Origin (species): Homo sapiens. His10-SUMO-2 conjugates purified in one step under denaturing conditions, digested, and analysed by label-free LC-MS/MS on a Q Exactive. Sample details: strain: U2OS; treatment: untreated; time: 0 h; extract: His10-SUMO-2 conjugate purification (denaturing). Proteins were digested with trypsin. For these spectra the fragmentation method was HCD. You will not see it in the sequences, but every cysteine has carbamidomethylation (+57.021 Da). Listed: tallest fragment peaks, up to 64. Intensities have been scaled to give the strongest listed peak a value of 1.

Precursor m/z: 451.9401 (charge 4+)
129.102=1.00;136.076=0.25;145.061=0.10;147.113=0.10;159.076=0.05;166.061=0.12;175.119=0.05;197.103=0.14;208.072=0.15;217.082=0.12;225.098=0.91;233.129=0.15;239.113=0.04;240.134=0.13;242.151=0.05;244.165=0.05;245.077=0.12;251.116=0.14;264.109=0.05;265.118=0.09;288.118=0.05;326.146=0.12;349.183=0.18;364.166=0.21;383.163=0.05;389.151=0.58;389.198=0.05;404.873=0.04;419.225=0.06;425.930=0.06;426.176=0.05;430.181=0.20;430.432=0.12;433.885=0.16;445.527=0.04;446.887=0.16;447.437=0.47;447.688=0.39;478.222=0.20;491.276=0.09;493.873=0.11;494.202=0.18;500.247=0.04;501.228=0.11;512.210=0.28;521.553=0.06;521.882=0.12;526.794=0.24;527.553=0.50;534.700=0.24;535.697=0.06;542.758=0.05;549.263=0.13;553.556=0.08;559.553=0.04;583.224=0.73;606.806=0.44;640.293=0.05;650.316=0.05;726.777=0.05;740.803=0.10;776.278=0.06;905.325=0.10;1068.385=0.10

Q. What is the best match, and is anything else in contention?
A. SHTGEKPYECDHCGK 0.99

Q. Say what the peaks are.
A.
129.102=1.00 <y(1)-H2O>;136.076=0.25 <immonium Y>;145.061=0.10 <none>;147.113=0.10 <y(1)>;159.076=0.05 <int. TG>;166.061=0.12 <none>;175.119=0.05 <none>;197.103=0.14 <a(2)>;208.072=0.15 <none>;217.082=0.12 <none>;225.098=0.91 <b(2)>;233.129=0.15 <none>;239.113=0.04 <int. HT>;240.134=0.13 <none>;242.151=0.05 <none>;244.165=0.05 <none>;245.077=0.12 <none>;251.116=0.14 <y(4)++>;264.109=0.05 <none>;265.118=0.09 <none>;288.118=0.05 <int. TGE>;326.146=0.12 <b(3)>;349.183=0.18 <none>;364.166=0.21 <y(3)>;383.163=0.05 <b(4)>;389.151=0.58 <y(9)+++>;389.198=0.05 <none>;404.873=0.04 <none>;419.225=0.06 <none>;425.930=0.06 <none>;426.176=0.05 <none>;430.181=0.20 <y(14)++++>;430.432=0.12 <y(14)++++ iso1>;433.885=0.16 <none>;445.527=0.04 <none>;446.887=0.16 <none>;447.437=0.47 <parent-H2O++++>;447.688=0.39 <parent-NH3++++>;478.222=0.20 <none>;491.276=0.09 <none>;493.873=0.11 <y(12)+++>;494.202=0.18 <b(5)-H2O>;500.247=0.04 <none>;501.228=0.11 <y(4)>;512.210=0.28 <b(5)>;521.553=0.06 <none>;521.882=0.12 <none>;526.794=0.24 <none>;527.553=0.50 <y(13)+++>;534.700=0.24 <y(8)++>;535.697=0.06 <none>;542.758=0.05 <none>;549.263=0.13 <none>;553.556=0.08 <none>;559.553=0.04 <none>;583.224=0.73 <y(9)++>;606.806=0.44 <none>;640.293=0.05 <none>;650.316=0.05 <none>;726.777=0.05 <none>;740.803=0.10 <none>;776.278=0.06 <y(6)>;905.325=0.10 <y(7)>;1068.385=0.10 <y(8)>